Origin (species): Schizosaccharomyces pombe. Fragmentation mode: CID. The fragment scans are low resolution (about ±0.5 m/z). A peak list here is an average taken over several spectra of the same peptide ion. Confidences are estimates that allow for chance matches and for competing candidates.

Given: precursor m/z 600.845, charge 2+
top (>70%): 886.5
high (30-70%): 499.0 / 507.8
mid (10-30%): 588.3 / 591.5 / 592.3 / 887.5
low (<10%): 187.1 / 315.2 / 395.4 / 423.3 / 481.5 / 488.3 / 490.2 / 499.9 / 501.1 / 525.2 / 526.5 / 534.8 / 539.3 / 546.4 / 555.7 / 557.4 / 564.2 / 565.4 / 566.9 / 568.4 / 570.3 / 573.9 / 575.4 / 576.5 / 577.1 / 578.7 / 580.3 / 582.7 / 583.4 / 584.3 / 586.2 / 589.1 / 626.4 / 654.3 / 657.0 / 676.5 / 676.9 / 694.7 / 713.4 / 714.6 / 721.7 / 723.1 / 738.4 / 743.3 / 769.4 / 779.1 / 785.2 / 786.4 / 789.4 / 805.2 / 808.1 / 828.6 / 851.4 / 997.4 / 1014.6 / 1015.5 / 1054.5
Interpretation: SVQPLTSDLLK
Conf.: near certain, 99%
Chemical formula: C53H93N13O18; Share of listed intensity explained: 62%; Bonds covered: 7 of 10; From protein: Large ribosomal subunit protein mL67 (mhr1, O60147); Stretches of unproven order: S1-V2, D8-L10
Identified fragments: 488.3 = y4; 575.4 = y5; 676.5 = y6; 789.4 = y7; 886.5 = y8; 1014.6 = y9; 507.8 = y9²⁺; 187.1 = b2; 315.2 = b3; 525.2 = b5; 626.4 = b6; 713.4 = b7; 1054.5 = b10; 499.0 = y9-H2O²⁺; 576.5 = y5 M+1; 714.6 = b7 M+1; 887.5 = y8 M+1; 1015.5 = y9 M+1